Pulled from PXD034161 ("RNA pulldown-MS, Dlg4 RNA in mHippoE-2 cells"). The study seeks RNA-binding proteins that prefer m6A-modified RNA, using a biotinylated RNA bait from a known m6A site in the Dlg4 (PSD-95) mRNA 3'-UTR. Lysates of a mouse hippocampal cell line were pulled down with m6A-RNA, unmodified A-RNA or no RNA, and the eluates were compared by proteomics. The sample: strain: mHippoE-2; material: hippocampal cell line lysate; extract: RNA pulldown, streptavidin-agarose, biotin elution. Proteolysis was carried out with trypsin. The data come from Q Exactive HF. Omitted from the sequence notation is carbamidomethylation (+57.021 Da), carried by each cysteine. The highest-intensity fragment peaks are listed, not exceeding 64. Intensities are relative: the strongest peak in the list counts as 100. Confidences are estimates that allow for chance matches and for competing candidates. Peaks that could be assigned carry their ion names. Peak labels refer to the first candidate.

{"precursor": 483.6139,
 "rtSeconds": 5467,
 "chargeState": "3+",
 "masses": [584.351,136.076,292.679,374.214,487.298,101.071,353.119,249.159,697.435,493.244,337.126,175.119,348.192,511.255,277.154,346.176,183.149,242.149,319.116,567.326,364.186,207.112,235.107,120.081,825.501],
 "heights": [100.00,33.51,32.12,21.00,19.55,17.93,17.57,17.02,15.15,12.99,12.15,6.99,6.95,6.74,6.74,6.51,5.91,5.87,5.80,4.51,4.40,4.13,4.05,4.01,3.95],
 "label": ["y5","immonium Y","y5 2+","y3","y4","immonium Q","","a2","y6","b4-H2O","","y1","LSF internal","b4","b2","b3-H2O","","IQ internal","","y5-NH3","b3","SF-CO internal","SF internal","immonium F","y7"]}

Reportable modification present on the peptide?
No, none to report.

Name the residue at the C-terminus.
Arginine, symbol R.

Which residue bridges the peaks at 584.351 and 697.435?
Gap of 113.084 observed, consistent with residue mass 113.084 for leucine or isoleucine (L/I).

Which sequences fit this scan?
YLSFIQLPLAQR
Certainty: 99%